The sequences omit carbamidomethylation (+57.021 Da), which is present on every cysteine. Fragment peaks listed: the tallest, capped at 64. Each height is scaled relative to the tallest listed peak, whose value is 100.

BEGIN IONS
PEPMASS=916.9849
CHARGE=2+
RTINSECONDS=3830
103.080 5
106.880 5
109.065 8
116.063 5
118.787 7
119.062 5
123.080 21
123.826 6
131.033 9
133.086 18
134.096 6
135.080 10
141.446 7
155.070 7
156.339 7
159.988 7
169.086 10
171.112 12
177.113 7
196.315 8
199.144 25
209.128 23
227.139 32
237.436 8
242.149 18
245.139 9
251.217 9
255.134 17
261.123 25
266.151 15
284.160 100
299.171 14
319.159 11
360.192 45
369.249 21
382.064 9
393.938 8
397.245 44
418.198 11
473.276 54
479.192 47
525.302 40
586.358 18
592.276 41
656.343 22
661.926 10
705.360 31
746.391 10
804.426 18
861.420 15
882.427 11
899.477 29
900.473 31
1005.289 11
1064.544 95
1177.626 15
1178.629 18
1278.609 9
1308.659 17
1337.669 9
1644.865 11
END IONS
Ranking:
1. [Acetyl]-ALGIQMIPYVLICDGK, 0.90
Modified residues: acetylation on the N-terminus
Calculated monoisotopic mass: 1831.9576 Da
Explained intensity: 69%
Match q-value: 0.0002
Order not shown by the fragments: A1-L2, P8-Y9, D14-K16
Interpreted peaks:
284.160	b3+
1064.544	y9+
473.276	internal IPYV
479.192	y4+
360.192	internal PYV
397.245	b4+
592.276	y5+
525.302	b5+
227.139	b2+
705.360	y6+
199.144	a2+
261.123	internal PY
209.128	b2-H2O+
656.343	b6+
369.249	a4+
1178.629	y10+ 13C
242.149	internal IQ
586.358	internal PYVLI
804.426	y7+
1308.659	y11+
266.151	b3-H2O+
1177.626	y10+
299.171	internal GIQ
171.112	internal LG
319.159	y3+
746.391	internal PYVLIC

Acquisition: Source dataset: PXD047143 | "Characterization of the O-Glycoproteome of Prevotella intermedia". The sample was obtained from Prevotella intermedia ATCC 25611 = DSM 20706. Conditions of this sample: strain: ATCC 25611. Digestion of the proteins employed trypsin. The measurements were made on Orbitrap Fusion Lumos.